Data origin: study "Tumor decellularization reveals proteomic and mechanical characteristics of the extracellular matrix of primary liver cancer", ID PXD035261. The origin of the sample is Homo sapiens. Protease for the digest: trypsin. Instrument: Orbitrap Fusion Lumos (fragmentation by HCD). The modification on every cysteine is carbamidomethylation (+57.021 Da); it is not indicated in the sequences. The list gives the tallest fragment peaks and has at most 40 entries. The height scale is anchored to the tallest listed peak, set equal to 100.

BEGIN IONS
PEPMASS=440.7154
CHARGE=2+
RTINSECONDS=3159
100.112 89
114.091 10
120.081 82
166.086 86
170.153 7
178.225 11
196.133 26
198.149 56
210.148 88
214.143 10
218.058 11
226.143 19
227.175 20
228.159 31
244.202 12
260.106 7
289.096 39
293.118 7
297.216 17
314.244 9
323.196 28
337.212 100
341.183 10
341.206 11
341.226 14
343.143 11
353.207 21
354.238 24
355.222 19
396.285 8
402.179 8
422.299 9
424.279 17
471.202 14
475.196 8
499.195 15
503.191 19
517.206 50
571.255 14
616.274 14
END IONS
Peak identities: 166.09 y1; 218.06 b2; 289.10 b3; 402.18 b4; 517.21 b5; 616.27 b6; 499.20 b5-H2O; 120.08 imm F
Proposed peptide: CGALDVVF
Conf.: 99%
Runners-up: nothing close
Chemical formula: C39H61N9O12S
Monoisotopic mass: 879.4160 Da
Error: +0.2 ppm
Cleavages seen: 6 of 7
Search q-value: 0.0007
Source protein: Collagen alpha-2(VI) chain (COL6A2, P12110)
Residues: 611-618
Observed mass: 879.416 Da
Peptide ends: one end was not made by the enzyme
Order not shown by the fragments: C1-G2